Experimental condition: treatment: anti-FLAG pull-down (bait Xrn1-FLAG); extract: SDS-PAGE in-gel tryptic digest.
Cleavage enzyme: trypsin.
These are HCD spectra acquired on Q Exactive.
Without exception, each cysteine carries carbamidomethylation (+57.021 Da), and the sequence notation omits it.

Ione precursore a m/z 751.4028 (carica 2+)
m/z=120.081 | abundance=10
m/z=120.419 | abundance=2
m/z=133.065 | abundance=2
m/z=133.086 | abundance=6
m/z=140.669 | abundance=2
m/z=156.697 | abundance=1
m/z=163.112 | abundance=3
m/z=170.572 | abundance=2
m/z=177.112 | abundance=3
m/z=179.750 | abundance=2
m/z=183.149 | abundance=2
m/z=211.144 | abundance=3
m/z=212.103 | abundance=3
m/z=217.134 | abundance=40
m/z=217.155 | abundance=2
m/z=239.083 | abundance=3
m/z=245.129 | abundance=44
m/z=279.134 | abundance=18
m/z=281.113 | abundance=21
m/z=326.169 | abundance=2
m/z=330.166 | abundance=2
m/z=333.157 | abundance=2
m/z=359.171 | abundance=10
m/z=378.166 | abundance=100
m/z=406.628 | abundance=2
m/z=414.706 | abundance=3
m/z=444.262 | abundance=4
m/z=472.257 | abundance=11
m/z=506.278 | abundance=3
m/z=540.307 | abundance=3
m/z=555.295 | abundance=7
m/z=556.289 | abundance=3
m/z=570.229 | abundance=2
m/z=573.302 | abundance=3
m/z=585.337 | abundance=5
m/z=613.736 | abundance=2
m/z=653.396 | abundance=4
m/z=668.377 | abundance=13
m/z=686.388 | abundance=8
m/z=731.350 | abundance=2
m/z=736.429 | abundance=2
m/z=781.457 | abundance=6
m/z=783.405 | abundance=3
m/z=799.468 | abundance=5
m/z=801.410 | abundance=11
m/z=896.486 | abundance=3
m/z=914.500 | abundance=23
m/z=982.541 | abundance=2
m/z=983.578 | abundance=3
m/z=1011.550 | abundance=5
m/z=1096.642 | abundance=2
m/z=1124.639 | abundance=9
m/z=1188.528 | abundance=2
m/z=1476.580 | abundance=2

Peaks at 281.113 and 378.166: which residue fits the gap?
Peak-to-peak difference 97.053; matches proline (P), residue mass 97.053.

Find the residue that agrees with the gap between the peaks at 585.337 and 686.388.
The gap comes to 101.051. The residue that fits is threonine (T), residue mass 101.048.

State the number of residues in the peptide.
13 residues long.

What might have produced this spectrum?
IPNFLTIDPIPFD 99%

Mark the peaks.
281.113 -> y(2), 378.166 -> y(3), 211.144 -> b(2), 472.257 -> b(4), 585.337 -> b(5), 686.388 -> b(6), 799.468 -> b(7), 914.500 -> b(8), 1011.550 -> b(9), 1124.639 -> b(10), 668.377 -> b(6)-H2O, 781.457 -> b(7)-H2O, 896.486 -> b(8)-H2O, 183.149 -> a(2), 444.262 -> a(4), 1096.642 -> a(10), 212.103 -> int(PN), 217.134 -> int(PF-CO), 245.129 -> int(PF), 326.169 -> int(IDP), 330.166 -> int(TID), 359.171 -> int(PNF), 573.302 -> int(PNFLT), 120.081 -> imm. F